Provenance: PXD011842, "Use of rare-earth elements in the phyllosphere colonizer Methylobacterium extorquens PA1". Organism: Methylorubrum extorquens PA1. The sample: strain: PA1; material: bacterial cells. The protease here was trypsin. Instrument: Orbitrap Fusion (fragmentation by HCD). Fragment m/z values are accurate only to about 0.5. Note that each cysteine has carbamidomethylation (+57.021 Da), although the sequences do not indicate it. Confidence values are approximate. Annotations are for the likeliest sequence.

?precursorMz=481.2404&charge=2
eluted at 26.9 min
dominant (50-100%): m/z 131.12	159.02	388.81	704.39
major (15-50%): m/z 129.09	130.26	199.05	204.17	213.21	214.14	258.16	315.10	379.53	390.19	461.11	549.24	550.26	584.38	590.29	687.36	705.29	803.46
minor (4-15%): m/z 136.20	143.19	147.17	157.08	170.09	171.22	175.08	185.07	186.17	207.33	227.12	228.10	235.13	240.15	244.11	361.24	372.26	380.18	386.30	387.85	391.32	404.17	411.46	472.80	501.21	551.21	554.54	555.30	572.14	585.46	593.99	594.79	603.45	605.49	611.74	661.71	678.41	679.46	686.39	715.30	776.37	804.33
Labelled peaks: 147.17 -> y1; 204.17 -> y2; 390.19 -> y3; 461.11 -> y4; 590.29 -> y5; 704.39 -> y6; 803.46 -> y7; 258.16 -> b3; 501.21 -> b5; 129.09 -> y1-18; 686.39 -> y6-18; 687.36 -> y6-17; 240.15 -> b3-18; 131.12 -> a2; 372.26 -> b4 or y3-18; 391.32 -> y3+i; 705.29 -> y6+i; 804.33 -> y7+i
Candidate peptides:
* SAVNEAWGK | 0.99
Modified residues: none
Chemical formula: C42H64N12O14
Monoisotopic mass: 960.4665 Da
Intensity explained: 44%
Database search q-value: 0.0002
Observed mass: 960.466 Da